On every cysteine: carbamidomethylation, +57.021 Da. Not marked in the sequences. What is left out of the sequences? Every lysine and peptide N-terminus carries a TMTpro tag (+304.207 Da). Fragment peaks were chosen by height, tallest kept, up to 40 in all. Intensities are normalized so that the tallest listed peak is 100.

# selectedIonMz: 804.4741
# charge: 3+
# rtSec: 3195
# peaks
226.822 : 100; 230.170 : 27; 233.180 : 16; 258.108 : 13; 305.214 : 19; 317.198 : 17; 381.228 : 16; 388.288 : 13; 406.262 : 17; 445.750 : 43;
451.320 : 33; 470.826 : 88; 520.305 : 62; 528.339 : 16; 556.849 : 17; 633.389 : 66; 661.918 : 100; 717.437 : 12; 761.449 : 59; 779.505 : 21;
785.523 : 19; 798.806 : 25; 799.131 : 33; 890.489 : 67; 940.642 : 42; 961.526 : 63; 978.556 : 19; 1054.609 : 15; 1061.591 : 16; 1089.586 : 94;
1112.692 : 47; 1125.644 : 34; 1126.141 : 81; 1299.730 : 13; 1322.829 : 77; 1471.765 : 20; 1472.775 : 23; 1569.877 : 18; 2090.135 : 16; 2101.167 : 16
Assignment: TNLQEAQPLGN[Deamidated]GKK (confidence 0.99)
Mods: deamidation on N11
Precursor mass error: +0.1 ppm
Share of listed intensity explained: 66%
Neutral mass: 2410.400 Da
Order not shown by the fragments: P8-L9, G12-K13
Assignments:
ion	m/z
int QE	258.108
whole tag	305.214
b1	406.262
y1	451.320
y3++	470.826
b2	520.305
y4++	528.339
y5++	556.849
b3	633.389
y7++	661.918
y8-NH3++	717.437
b4	761.449
p-NH3+++	798.806
b5	890.489
y3	940.642
b6	961.526
a7	1061.591
b7	1089.586
y5	1112.692
b9	1299.730
y7	1322.829
b11	1471.765
b11 isotope	1472.775

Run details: The peptides result from digestion with trypsin. Acquisition instrument: Orbitrap Fusion Lumos.